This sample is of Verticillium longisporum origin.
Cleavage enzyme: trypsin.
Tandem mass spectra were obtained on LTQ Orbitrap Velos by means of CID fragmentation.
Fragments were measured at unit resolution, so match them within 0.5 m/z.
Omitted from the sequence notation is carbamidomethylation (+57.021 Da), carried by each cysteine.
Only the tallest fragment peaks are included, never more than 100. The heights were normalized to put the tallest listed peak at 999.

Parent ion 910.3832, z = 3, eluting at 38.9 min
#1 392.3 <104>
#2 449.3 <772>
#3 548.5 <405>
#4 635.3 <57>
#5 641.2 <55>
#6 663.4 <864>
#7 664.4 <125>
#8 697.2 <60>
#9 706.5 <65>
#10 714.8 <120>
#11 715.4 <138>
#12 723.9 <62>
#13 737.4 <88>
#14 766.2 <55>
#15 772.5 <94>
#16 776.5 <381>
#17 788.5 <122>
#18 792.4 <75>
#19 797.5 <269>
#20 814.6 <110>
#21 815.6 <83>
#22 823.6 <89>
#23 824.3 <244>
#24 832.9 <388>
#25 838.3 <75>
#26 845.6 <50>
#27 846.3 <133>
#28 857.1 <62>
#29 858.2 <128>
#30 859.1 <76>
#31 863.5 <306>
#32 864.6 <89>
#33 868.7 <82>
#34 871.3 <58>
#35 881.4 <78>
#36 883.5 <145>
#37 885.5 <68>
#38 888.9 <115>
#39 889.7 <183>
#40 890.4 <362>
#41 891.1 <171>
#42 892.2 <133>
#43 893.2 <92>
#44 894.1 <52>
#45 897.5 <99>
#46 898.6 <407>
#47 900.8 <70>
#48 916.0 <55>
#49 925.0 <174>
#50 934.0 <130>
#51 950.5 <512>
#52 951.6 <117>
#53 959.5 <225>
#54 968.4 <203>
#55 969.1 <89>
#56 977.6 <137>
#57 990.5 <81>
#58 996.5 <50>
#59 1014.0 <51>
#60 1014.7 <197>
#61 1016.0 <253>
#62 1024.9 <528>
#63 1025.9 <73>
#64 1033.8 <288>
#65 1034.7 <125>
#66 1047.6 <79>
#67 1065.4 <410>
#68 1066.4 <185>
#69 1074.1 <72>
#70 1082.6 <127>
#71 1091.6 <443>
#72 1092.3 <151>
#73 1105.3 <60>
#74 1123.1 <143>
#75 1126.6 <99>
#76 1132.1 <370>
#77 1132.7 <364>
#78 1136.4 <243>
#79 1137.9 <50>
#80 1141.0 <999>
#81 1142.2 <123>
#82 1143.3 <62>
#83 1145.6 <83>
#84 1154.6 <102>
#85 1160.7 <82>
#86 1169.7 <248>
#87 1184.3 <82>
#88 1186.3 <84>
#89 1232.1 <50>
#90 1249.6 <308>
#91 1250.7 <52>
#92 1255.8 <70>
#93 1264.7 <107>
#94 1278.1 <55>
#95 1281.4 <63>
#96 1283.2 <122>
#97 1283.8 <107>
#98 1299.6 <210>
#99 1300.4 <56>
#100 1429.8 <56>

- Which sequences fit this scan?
  SNCGTNHGSVGDIM[+15.9949]FADSSIDVGCGR - 99%

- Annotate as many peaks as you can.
  1141.0 = b22^2+, 663.4 = y6, 449.3 = y4, 1024.9 = b20-H2O^2+, 950.5 = y9, 1091.6 = b21^2+, 1065.4 = y10, 548.5 = y5, 832.9 = b16^2+, 776.5 = y7, 1132.1 = b22-H2O^2+, 890.4 = b17^2+, 1249.6 = b24^2+, 863.5 = y8, 1033.8 = b20^2+, 797.5 = b15^2+, 1169.7 = b23^2+, 1136.4 = y11, 1299.6 = b13, 1066.4 = y10 13C, 925.0 = b18-H2O^2+, 977.6 = b19^2+, 934.0 = b18^2+, 1082.6 = b21-H2O^2+, 664.4 = y6 13C, 788.5 = b15-H2O^2+, 1264.7 = y24^2+, 1283.8 = y12, 392.3 = y3, 772.5 = y14^2+, 864.6 = y8 13C, 1186.3 = b12, 1160.7 = b23-H2O^2+, 1047.6 = y10-H2O, 723.9 = b14^2+, 1300.4 = b13 13C, 1278.1 = b25^2+, 845.6 = y8-H2O, 996.5 = b10-H2O